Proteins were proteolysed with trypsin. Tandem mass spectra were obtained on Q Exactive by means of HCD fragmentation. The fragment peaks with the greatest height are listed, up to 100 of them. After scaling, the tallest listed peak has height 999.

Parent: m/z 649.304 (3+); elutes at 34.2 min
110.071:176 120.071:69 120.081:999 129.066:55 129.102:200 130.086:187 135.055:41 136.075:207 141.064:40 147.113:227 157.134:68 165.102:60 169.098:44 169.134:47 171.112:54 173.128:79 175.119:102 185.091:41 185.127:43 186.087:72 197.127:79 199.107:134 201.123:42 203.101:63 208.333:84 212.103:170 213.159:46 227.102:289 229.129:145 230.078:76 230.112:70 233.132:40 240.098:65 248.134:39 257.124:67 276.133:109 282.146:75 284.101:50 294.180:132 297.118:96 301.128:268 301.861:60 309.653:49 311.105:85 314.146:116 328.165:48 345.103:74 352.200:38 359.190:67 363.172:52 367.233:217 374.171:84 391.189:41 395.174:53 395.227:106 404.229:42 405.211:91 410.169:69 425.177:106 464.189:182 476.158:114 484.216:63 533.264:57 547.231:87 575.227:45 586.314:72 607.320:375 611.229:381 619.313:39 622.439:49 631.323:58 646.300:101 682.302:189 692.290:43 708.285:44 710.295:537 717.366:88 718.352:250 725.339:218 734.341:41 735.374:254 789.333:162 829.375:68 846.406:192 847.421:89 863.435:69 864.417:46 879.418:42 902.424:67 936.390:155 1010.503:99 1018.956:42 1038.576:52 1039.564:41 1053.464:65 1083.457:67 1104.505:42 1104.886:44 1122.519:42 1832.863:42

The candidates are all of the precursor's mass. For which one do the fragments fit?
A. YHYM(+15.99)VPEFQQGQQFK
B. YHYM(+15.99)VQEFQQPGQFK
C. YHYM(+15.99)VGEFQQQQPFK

Answer: A
Tally of matched b and y ions: 12 for A, 6 for B and 6 for C.

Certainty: almost certain, 99%
Assignments: y1 at 147.113; y2 at 294.180; y5 at 607.320; y6 at 735.374; y7 at 863.435; y8 at 1010.503; b2 at 301.128; b3 at 464.189; b4 at 611.229; b5 at 710.295; b7 at 936.390; b8 at 1083.457; y1-H2O at 129.102; y1-NH3 at 130.086; y3-H2O at 404.229; y3-NH3 at 405.211; y6-NH3 at 718.352; y7-NH3 at 846.406; y9-NH3 at 1122.519; b4-CH4SO at 547.231; b5-CH4SO at 646.300; b5-H2O at 692.290; b6-H2O at 789.333; b6-H2O++ at 395.174; a5 at 682.302; internal VP-CO at 169.134; internal QG at 186.087; internal VP at 197.127; internal PE-CO at 199.107; internal PE at 227.102; internal QQ-CO at 229.129; internal QQ at 257.124; internal FQ at 276.133; internal YM(+15.99) at 311.105; internal QQG at 314.146; internal PEF at 374.171; imm(H) at 110.071; imm(F) at 120.081; imm(Y) at 136.075